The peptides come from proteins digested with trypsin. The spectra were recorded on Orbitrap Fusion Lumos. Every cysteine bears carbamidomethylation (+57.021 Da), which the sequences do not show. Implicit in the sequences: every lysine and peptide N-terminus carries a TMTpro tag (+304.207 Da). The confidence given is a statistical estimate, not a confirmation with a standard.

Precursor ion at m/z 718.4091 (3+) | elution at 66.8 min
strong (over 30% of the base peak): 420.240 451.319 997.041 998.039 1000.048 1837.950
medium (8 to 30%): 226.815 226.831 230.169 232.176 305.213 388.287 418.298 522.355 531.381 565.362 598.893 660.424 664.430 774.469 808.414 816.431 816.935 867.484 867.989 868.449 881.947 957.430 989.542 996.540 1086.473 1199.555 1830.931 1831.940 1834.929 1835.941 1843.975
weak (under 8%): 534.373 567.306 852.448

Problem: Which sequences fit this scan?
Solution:
1) DFGSMDELKAK	very high

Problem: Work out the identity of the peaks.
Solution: 451.32 y1 +K; 522.36 y2 +A; 534.37 y4^2 +LK; 598.89 y5^2 +E; 867.48 y10^2; 420.24 b1 +D; 567.31 b2 +F; 957.43 b6; 1086.47 b7 +E; 1199.56 b8 +L; 816.43 b9^2 +K; 305.21 tag ion; 816.94 b9^2 M+1; 867.99 y10^2 M+1

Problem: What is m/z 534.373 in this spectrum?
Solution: mz=534.373; ion=y4^2; description=the last 4 residues (LKAK), charge 2+

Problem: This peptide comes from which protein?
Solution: Superoxide dismutase (sodB, Q6MHD3), residues 101 to 111.